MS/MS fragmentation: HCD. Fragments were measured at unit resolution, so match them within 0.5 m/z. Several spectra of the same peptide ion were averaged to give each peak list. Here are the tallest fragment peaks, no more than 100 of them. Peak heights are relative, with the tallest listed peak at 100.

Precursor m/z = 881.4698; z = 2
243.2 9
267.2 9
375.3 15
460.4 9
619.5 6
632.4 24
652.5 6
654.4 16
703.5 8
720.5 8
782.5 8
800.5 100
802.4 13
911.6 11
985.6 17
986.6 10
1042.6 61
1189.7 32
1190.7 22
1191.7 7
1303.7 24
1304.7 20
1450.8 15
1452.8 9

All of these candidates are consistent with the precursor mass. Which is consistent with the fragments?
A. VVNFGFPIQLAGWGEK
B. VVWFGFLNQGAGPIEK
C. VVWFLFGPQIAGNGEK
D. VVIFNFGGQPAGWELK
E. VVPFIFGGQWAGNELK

Pick D, VVIFNFGGQPAGWELK. Matched b and y ions per candidate: 2 for A, 1 for B, 1 for C, 11 for D and 2 for E.

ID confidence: firm, 99%
What each peak is:
632.4 y5
800.5 y7
985.6 y9
1042.6 y10
1189.7 y11
1303.7 y12
652.5 y12^2
1450.8 y13
720.5 b6
243.2 y2-17
911.6 y8-17
986.6 y9 iso1
1190.7 y11 iso1
1304.7 y12 iso1